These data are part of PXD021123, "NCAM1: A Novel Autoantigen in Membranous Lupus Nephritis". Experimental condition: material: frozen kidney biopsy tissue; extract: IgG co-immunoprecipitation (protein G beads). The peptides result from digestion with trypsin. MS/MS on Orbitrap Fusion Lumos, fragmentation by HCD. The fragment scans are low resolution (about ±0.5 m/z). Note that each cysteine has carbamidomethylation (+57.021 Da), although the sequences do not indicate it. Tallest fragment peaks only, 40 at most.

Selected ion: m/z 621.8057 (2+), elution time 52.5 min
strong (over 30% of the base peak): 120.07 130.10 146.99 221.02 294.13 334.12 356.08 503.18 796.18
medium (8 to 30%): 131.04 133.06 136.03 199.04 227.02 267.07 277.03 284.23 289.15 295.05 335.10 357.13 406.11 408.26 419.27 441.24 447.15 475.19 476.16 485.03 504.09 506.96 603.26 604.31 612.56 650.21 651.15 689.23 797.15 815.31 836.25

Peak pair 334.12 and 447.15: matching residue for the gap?
The difference is 113.03, which corresponds to leucine or isoleucine (L/I), residue mass 113.08.

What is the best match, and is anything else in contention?
YGLIPEEFFQ, probability 0.99

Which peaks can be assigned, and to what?
imm. F 120.07, y1 146.99, b2 221.02, y2-17 277.03, y2 294.13, b3 334.12, a4 419.27, y3 441.24, b4 447.15, y6 796.18, y6 M+1 797.15

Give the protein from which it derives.
ATP synthase peripheral stalk subunit b, mitochondrial (ATP5PB, P24539), residues 56 to 65.

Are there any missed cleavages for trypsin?
None.